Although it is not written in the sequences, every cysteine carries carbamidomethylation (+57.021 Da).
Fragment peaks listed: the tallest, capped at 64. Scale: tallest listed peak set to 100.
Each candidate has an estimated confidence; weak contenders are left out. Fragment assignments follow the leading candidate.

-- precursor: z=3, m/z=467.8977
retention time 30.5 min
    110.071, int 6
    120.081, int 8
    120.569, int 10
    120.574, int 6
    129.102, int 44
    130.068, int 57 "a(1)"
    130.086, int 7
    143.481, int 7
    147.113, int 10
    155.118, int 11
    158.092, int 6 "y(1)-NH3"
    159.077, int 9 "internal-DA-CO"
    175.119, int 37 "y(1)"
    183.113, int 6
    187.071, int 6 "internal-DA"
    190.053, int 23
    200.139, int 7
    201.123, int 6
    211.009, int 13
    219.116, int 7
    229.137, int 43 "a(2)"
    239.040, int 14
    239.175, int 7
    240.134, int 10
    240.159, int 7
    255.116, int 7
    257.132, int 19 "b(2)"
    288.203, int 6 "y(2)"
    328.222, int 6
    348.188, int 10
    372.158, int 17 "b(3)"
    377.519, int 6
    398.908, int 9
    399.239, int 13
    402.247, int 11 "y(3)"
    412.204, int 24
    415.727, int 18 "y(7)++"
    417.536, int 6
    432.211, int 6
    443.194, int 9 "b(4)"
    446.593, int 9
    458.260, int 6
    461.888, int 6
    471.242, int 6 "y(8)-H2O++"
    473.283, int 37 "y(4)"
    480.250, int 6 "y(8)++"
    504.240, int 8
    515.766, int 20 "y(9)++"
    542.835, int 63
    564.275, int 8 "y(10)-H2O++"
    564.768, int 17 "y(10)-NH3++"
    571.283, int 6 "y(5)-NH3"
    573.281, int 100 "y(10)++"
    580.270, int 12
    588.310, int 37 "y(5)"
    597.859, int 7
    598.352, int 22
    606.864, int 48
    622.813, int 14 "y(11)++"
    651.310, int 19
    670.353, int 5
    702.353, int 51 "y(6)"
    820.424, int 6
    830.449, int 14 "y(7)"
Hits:
  [+26.0157]-MVDAEKNDANIR (confidence 85%)
  anything else (confidence 15%)
Modifications: an acetaldehyde adduct on the N-terminus
Calculated monoisotopic mass: 1400.6718 Da
Precursor mass error: -0.4 ppm
Cleavages seen: 11 of 11
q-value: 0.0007
Organism: Caenorhabditis elegans
Order not fixed by the main ion series: none

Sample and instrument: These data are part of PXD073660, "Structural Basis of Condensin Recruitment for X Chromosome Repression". The sample is from Caenorhabditis elegans. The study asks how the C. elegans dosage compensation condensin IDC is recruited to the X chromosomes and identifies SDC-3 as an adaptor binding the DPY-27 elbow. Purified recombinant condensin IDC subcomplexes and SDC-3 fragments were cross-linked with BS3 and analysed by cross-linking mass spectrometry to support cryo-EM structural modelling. The sample: treatment: BS3 cross-linking; dose: 0.5 mM BS3; extract: in-gel trypsin digest of cross-linked bands. The proteins had been digested by trypsin. Spectra were acquired on Orbitrap Ascend.